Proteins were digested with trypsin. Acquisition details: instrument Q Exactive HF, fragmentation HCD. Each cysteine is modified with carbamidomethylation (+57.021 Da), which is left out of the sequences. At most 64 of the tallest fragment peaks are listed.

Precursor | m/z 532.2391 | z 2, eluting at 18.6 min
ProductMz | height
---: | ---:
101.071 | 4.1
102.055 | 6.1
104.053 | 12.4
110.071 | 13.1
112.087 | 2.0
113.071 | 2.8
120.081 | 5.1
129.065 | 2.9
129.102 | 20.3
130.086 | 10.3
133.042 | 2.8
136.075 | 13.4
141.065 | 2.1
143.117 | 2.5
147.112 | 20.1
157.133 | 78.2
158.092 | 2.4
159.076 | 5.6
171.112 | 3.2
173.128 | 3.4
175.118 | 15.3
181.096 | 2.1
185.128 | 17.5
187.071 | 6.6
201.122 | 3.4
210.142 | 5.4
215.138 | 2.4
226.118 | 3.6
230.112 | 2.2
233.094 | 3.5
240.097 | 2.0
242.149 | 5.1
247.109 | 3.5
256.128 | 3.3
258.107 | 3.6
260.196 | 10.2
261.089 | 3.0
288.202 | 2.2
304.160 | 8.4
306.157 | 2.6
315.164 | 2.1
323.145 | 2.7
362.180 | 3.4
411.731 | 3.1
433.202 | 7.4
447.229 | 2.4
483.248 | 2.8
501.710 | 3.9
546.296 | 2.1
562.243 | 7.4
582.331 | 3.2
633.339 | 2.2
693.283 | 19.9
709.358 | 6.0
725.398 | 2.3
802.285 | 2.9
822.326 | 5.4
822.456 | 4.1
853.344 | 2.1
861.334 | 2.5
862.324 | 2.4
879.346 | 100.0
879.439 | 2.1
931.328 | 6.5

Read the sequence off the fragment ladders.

Taking the precursor at m/z 532.2391 with its charge of 2+, we get a neutral mass of 1062.464 Da.

Start at 19.018 (water plus a proton) and follow the y series from the C-terminus:
y1 175.118: +156.100 = R
y2 304.160: +129.042 = E
y3 433.202: +129.042 = E
y4 562.243: +129.041 = E
y5 693.283: +131.040 = M
y6 822.326: +129.043 = E
y7 879.346: +57.020 = G
Spacing between the final y ion and MH+: 184.12 = possibly A + L/I

b series, read from the N-terminus, beginning at a proton (1.007):
b2 185.128: +184.121 = possibly A + L/I
b3 242.149: +57.021 = G

Sequence with mass gaps: <184.121>GEMEEER.

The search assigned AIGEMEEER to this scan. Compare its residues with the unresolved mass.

184.121: AI, 184.121 by calculation
Whole peptide: calculated 1062.465 Da, measured 1062.464.

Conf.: very strong
Matched peaks: 175.118 is y1; 304.160 is y2; 433.202 is y3; 562.243 is y4; 693.283 is y5; 822.326 is y6; 879.346 is y7; 185.128 is b2; 242.149 is b3; 158.092 is y1-NH3; 861.334 is y7-H2O; 862.324 is y7-NH3; 157.133 is a2; 143.117 is internal-IG-CO; 159.076 is internal-GE-CO; 171.112 is internal-IG; 187.071 is internal-GE; 233.094 is internal-EM-CO; 261.089 is internal-EM; 102.055 is immonium E; 104.053 is immonium M; 112.087 is immonium R-NH3